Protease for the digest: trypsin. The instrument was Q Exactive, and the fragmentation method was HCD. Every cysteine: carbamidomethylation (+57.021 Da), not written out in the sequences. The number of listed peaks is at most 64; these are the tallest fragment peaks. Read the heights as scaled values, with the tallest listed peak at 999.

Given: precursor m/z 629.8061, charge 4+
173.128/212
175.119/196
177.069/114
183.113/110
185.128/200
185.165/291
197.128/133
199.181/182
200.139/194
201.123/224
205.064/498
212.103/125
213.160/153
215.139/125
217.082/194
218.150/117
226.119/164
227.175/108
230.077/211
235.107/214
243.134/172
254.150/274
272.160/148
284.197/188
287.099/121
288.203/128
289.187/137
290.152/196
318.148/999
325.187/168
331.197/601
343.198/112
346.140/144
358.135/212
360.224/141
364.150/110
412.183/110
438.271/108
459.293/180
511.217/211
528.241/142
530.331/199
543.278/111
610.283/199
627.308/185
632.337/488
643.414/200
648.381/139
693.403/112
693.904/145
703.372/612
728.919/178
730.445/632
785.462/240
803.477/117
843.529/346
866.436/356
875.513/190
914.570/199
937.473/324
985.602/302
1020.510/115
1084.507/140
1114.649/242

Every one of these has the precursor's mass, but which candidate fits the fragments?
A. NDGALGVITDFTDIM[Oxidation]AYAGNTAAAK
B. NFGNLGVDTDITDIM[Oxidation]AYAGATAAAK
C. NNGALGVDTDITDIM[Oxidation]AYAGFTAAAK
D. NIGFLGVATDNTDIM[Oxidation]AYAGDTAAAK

A, namely NDGALGVITDFTDIM[Oxidation]AYAGNTAAAK. Matching b and y ions: 13 for A, 3 for B, 3 for C and 3 for D.

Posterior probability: 0.99
Peak labels:
y2-H2O 200.139
y2-NH3 201.123
y2 218.150
b2 230.077
y3-NH3 272.160
b3 287.099
y3 289.187
y4-NH3 343.198
int(TDF-H2O) 346.140
b4 358.135
y4 360.224
int(TDF) 364.150
b6-NH3 511.217
b6 528.241
b7-NH3 610.283
b7 627.308
y7 632.337
y8 703.372
y9 866.436
y10 937.473
y11-CH4SO 1020.510
y11 1084.507
Further peaks fit a co-eluting peptide: M[Oxidation]GLLASALEAAISLAKPSK [z=3] - b2 205.064, b3 318.148, y3 331.197, y4 459.293, y5 530.331, y6 643.414, y7 730.445, y8 843.529, y9 914.570, y10 985.602, y11 1114.649